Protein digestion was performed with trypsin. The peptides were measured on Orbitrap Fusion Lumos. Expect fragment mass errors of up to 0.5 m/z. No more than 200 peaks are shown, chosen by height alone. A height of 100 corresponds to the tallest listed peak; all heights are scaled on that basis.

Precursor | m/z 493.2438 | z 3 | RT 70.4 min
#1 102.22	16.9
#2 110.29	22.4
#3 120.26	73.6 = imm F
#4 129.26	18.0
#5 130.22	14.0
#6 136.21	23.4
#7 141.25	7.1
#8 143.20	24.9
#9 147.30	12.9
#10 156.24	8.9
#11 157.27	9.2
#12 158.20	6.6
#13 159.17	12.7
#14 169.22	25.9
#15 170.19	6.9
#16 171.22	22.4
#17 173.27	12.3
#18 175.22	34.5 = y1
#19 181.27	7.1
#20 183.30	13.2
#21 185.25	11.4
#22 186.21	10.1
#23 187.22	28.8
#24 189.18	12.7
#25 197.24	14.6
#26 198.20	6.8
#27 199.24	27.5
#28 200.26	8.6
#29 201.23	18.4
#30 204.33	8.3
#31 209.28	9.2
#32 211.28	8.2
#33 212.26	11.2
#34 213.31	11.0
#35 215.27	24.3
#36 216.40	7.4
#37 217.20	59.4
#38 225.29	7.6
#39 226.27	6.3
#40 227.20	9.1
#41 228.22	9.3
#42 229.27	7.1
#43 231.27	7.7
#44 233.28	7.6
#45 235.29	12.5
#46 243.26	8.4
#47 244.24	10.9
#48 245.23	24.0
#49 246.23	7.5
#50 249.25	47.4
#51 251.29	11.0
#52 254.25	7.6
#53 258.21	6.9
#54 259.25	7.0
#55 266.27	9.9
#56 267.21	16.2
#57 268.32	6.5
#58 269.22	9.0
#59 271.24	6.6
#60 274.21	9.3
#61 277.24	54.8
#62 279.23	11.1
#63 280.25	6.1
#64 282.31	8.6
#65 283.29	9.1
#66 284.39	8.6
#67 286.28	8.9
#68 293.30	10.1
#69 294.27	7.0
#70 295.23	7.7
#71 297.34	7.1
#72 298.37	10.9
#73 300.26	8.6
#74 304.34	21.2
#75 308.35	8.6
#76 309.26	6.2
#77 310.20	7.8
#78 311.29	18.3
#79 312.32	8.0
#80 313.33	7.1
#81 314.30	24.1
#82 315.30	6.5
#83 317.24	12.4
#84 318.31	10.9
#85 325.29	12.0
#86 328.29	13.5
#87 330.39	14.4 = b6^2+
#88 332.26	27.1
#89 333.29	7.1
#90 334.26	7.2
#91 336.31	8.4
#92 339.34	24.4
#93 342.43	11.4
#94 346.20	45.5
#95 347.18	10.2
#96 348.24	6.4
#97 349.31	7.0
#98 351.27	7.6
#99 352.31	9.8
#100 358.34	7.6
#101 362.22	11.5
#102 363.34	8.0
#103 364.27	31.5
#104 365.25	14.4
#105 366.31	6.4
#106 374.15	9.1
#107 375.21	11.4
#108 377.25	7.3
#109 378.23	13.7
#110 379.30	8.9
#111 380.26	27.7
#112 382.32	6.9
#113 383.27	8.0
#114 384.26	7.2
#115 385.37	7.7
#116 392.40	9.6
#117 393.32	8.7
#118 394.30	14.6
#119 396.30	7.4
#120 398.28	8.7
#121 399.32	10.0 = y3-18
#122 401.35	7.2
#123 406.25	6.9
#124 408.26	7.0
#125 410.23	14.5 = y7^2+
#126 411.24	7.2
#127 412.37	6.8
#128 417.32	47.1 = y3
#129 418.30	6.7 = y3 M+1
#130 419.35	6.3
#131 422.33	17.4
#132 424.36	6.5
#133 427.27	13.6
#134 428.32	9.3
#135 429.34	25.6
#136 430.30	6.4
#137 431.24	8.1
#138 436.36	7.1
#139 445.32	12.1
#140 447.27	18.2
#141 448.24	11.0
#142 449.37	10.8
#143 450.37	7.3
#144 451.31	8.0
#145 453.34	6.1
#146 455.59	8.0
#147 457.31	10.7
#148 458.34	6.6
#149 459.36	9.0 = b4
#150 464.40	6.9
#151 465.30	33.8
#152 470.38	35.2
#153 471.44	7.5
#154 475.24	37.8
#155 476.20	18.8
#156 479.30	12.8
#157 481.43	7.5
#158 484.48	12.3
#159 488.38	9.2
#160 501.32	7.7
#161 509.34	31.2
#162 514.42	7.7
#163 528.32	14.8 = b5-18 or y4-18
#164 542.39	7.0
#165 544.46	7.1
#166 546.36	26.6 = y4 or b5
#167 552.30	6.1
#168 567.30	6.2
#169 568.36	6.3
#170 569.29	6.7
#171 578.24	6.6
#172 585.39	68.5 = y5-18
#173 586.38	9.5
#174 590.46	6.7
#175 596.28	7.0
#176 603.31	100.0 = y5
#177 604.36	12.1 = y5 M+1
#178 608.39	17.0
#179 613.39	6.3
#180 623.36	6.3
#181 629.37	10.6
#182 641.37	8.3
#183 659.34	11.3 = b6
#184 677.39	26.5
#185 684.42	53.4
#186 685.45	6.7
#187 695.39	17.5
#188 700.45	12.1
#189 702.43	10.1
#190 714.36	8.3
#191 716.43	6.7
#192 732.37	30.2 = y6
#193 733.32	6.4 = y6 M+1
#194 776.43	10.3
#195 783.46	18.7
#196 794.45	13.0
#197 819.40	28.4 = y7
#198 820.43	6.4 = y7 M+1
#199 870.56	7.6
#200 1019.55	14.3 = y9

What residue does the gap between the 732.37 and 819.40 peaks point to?
The interval measures 87.03 and matches serine (S), residue mass 87.03.

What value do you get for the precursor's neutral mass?
It is 1476.710 Da, since (m/z − 1.00728) × 3 gives that value.

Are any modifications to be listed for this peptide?
No, none.

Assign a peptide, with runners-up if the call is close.
VDPFSLSEGELER
Est. probability: 99%